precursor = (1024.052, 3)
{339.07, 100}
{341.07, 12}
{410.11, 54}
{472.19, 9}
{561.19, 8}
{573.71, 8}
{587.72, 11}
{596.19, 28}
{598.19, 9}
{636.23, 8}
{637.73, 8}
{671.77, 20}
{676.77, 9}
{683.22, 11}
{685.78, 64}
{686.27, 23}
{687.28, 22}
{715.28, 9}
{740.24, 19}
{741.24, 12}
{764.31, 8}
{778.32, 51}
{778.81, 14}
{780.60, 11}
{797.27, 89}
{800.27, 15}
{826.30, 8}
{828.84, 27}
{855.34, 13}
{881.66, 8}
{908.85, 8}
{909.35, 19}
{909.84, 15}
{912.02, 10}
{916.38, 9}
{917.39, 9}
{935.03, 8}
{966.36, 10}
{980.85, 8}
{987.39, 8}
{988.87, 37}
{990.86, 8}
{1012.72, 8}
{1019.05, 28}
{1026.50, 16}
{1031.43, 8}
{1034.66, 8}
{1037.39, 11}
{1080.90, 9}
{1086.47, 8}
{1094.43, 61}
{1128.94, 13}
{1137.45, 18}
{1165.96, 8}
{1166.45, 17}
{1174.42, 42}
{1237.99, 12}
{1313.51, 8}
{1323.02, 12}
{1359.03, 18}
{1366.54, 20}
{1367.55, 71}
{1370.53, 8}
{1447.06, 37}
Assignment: DIGC[Carbamidomethyl]DQHTSC[Carbamidomethyl]PVGQTC[Carbamidomethyl]C[Carbamidomethyl]PSLGGSWAC[Carbamidomethyl]C[Carbamidomethyl] (high)
Molecular formula: C120H184N38O45S6
Share of listed intensity explained: 60%
Cleavages seen: 17 of 26
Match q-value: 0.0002
Protein match: Progranulin (GRN, P28799)
Organism: Homo sapiens
Neutral mass: 3069.134 Da
Specificity: one end was not made by the enzyme
Order taken from the database: D1-D5, Q6-H7, T8-C10, G13-Q14
Ions assigned: 339.07 [y2]; 410.11 [y3]; 561.19 [b5]; 587.72 [b10²⁺]; 596.19 [y4]; 636.23 [b11²⁺]; 676.77 [b12-H2O²⁺]; 683.22 [y5]; 685.78 [b12²⁺]; 740.24 [y6]; 778.32 [b14²⁺]; 797.27 [y7]; 826.30 [b7]; 828.84 [b15²⁺]; 908.85 [b16²⁺]; 909.35 [b8-H2O]; 988.87 [b17²⁺]; 1037.39 [b18²⁺]; 1080.90 [b19²⁺]; 1094.43 [y10]; 1128.94 [b20-NH3²⁺]; 1137.45 [b20²⁺]; 1165.96 [b21²⁺]; 1166.45 [b21²⁺+i]; 1174.42 [b10]; 1237.99 [b23²⁺]; 1366.54 [b25²⁺]; 1370.53 [b12]

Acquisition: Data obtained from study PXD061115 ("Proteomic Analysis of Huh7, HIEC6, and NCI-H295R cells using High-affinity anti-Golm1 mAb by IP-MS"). The specimen is from Homo sapiens. Cell lysates immunoprecipitated with anti-Golm1 mAb or IgG on beads, eluted, digested for proteomics; LC-MS/MS on Bruker timsTOF. Experimental condition: strain: NCI-H295R; treatment: control IgG pull-down; extract: immunoprecipitation. Enzyme used for proteolysis: trypsin. The mass spectrometer was Bruker Daltonics timsTOF series.